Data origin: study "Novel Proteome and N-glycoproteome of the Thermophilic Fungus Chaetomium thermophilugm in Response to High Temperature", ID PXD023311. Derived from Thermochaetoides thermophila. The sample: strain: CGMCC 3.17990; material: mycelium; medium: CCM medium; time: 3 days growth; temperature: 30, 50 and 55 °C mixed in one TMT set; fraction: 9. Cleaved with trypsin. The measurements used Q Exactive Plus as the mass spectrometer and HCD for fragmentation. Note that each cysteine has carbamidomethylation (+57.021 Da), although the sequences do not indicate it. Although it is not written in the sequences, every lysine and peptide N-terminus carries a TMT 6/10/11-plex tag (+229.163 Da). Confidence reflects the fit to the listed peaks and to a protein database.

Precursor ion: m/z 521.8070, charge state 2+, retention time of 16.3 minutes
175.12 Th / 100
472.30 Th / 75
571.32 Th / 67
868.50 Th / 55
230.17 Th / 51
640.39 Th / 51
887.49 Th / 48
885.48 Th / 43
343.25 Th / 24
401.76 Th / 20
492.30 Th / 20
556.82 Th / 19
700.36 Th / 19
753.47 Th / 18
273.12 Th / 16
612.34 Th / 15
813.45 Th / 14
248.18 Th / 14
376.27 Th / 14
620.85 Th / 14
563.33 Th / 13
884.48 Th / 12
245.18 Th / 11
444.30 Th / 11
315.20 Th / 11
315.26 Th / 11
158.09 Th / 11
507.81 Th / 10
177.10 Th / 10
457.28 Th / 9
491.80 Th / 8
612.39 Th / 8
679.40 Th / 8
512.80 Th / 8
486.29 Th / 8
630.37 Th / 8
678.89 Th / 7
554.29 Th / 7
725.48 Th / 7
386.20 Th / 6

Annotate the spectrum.
175.12 [y1]; 571.32 [y5]; 700.36 [y6]; 343.25 [b1]; 472.30 [b2]; 640.39 [b4]; 753.47 [b5]; 868.50 [b6]; 158.09 [y1-NH3]; 273.12 [y2-NH3]; 386.20 [y3-NH3]; 554.29 [y5-NH3]; 315.26 [a1]; 444.30 [a2]; 612.39 [a4]; 725.48 [a5]; 512.80 [precursor-H2O++]; 230.17 [tag ion]

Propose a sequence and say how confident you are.
LEPALDR (secure, 99%)